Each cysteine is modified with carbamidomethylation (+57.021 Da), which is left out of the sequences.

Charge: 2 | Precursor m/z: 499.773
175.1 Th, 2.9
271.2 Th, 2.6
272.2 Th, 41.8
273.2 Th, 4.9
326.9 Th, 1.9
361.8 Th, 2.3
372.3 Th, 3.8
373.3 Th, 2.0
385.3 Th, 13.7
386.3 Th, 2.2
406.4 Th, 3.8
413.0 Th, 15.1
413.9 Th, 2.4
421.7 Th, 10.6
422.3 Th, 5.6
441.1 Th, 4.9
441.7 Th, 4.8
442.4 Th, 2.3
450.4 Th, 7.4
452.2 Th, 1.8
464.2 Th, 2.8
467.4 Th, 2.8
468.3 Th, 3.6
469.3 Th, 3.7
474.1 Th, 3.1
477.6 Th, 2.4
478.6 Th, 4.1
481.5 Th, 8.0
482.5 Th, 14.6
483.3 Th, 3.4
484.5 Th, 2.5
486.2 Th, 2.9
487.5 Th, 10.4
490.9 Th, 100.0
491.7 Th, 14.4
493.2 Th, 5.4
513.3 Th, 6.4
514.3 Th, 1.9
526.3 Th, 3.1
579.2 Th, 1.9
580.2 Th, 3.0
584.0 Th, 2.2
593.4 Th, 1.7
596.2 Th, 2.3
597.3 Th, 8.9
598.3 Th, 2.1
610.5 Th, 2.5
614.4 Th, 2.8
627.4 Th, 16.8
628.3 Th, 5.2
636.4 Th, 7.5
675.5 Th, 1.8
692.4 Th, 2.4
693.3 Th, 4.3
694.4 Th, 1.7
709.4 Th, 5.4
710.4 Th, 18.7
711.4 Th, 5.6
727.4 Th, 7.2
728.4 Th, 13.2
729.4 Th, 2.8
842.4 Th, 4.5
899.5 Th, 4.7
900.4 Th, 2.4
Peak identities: 175.1 = y1 +R; 272.2 = y2 +P; 385.3 = y3 +L; 513.3 = y4 +Q; 627.4 = y5 +N; 728.4 = y6 +T; 842.4 = y7 +N; 421.7 = y7^2+; 899.5 = y8 +G; 271.2 = b3 +VGN; 372.3 = b4 +T; 486.2 = b5 +N; 614.4 = b6 +Q; 727.4 = b7 +L; 413.0 = y7-18^2+; 469.3 = b5-17; 596.2 = b6-18; 597.3 = b6-17; 709.4 = b7-18; 710.4 = b7-17 or y6-18; 490.9 = prec-18^2+; 386.3 = y3 isotope; 514.3 = y4 isotope; 598.3 = b6-17 isotope; 628.3 = y5 isotope; 729.4 = y6 isotope; 900.4 = y8 isotope
Proposed peptide: VGNTNQLPR - very high, 99%
PTMs: none
Calculated monoisotopic mass: 997.5305 Da
Share of listed intensity explained: 66%
Bonds covered: 8 of 8
Observed mass: 997.531 Da

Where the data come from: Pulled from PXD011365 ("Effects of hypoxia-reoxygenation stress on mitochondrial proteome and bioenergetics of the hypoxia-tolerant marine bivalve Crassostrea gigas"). organism=Magallana gigas. Sample conditions: material: gill mitochondria; extract: phosphoprotein-enriched mitochondrial proteins. The protein sample was treated with trypsin for digestion. Fragmentation type: CID. Expect fragment mass errors of up to 0.5 m/z.